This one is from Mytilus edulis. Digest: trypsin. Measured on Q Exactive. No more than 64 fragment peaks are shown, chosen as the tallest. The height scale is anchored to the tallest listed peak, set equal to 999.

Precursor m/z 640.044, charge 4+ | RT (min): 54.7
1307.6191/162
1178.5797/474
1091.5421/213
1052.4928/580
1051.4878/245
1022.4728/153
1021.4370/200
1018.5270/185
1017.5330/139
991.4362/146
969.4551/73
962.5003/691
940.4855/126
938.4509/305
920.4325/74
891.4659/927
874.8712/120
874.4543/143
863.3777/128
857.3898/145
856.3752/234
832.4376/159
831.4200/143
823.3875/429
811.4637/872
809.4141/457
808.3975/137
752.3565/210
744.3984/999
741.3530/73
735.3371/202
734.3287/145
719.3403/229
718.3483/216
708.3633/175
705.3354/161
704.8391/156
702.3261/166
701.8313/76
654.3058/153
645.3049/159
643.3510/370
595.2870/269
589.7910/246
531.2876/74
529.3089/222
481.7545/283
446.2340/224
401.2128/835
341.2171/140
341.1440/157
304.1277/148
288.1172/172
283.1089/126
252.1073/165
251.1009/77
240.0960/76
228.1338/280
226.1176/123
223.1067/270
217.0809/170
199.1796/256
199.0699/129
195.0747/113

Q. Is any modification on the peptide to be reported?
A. No, nothing to report.

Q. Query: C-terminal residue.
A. Arginine, R.

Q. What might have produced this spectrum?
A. ASYVNHGYEQTESEAFTNKPER (confident)

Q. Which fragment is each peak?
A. ES-H2O internal 199.07 | ES internal 217.08 | SY-CO internal 223.11 | SY internal 251.10 | NH internal 252.11 | SEA internal 288.12 | b3-H2O+ 304.13 | y3+ 401.21 | y7++ 446.23 | y8++ 481.75 | y4+ 529.31 | y10++ 589.79 | y5+ 643.35 | y11-H2O++ 645.30 | y11++ 654.31 | y12++ 704.84 | y12++ 13C 705.34 | y6+ 744.40 | y7+ 891.47 | y8+ 962.50 | b9+ 1021.44 | y9+ 1091.54 | y10+ 1178.58 | y11+ 1307.62